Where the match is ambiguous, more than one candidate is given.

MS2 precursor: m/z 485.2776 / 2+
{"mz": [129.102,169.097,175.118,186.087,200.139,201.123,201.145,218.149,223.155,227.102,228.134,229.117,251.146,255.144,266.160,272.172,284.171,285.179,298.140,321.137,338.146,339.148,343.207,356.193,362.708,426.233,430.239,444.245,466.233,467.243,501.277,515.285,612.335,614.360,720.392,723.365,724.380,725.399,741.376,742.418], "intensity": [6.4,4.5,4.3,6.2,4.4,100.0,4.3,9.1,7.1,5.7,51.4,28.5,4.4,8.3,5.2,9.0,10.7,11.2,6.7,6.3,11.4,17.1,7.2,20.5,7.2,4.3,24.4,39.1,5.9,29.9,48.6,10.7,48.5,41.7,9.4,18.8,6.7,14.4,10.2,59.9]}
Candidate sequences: {"AK(+27.99)QIASAPR": 0.50, "(+27.99)-AKQIASAPR": 0.35}
Source protein: Photosystem I iron-sulfur center (psaC, P62090)
Measured neutral mass: 968.541 Da
Fragment annotation for the leading candidate: 169.097 = internal-AP, 175.118 = y1, 200.139 = a2, 228.134 = b2, 255.144 = y2-NH3, 272.172 = y2, 343.207 = y3, 356.193 = b3, 362.708 = y7-H2O²⁺, 430.239 = y4, 501.277 = y5, 614.360 = y6, 725.399 = y7-NH3, 742.418 = y7

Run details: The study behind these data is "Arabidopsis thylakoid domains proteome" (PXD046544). The specimen is from Arabidopsis thaliana. Conditions of this sample: strain: Col-0; genotype: wild type; material: thylakoid stroma lamellae fraction. The peptides come from proteins digested with trypsin. Recorded with HCD fragmentation (instrument: Q Exactive).